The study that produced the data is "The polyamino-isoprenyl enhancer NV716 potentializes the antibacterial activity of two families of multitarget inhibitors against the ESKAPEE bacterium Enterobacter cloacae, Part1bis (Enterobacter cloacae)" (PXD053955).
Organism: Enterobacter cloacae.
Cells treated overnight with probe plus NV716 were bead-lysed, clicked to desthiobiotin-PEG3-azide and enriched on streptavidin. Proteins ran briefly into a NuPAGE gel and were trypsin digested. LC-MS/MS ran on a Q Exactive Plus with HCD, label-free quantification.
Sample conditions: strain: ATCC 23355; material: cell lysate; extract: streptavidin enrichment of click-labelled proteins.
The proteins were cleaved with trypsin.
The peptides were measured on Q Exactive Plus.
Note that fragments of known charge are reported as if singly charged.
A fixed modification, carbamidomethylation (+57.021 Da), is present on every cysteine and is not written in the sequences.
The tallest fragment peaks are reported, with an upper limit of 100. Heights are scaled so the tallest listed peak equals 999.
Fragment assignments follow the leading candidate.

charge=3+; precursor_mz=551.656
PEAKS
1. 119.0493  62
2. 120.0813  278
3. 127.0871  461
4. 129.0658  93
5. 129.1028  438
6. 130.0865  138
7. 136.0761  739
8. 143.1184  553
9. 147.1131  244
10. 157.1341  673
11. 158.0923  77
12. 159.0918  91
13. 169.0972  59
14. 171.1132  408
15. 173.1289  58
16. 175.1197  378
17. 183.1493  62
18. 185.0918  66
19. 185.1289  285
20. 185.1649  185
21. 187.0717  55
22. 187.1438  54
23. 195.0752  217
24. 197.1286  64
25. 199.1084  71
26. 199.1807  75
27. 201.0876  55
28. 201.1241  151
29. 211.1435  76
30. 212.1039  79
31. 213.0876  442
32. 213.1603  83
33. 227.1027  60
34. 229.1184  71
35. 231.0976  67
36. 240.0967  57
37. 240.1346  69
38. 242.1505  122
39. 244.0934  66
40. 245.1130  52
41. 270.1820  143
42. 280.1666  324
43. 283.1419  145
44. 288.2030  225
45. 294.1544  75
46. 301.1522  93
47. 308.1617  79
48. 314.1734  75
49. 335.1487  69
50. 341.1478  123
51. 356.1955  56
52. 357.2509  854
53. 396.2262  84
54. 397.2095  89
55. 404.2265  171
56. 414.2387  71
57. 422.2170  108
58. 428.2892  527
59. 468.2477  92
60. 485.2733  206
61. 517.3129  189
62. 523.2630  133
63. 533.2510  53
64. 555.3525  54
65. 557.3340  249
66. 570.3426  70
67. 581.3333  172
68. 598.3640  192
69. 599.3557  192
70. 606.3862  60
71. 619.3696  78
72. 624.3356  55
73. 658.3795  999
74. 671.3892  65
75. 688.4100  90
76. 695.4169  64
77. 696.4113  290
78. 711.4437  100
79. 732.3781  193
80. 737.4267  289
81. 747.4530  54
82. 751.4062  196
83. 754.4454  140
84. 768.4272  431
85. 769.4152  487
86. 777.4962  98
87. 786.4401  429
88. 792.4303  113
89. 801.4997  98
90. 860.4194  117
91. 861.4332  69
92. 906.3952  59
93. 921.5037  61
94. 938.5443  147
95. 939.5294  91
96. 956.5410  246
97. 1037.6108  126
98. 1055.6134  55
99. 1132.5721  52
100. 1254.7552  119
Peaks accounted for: 129.1028 y1-H2O, 130.0865 y1-NH3, 143.1184 internal GL-CO, 147.1131 y1, 157.1341 a2, 169.0972 internal AP, 171.1132 internal GL, 183.1493 internal PL-CO, 185.1289 b2, 185.1649 internal IV-CO, 201.0876 internal EA, 211.1435 internal PL, 213.0876 internal TE-H2O, 213.1603 internal IV, 231.0976 internal TE, 242.1505 internal LQ, 270.1820 internal IVG, 283.1419 internal EK(carb)-H2O, 301.1522 internal EK(carb), 314.1734 b3, 357.2509 y3, 396.2262 internal LEK(carb)-H2O, 414.2387 internal LEK(carb), 428.2892 y4, 468.2477 b4-NH3, 485.2733 b4, 557.3340 y5, 581.3333 b5-NH3, 598.3640 b5, 658.3795 y6, 737.4267 b7-NH3, 754.4454 b7, 768.4272 y7-H2O, 769.4152 y7-NH3, 786.4401 y7, 938.5443 y9-H2O, 939.5294 y9-NH3, 956.5410 y9, 1037.6108 y10-H2O, 1055.6134 y10
Proposed sequence: ALEK(carb)IVGLQTEAPLK - 0.90
Modified residues: carbamylation on K4 | Intensity explained: 58% | Cleavages seen: 12 of 14 | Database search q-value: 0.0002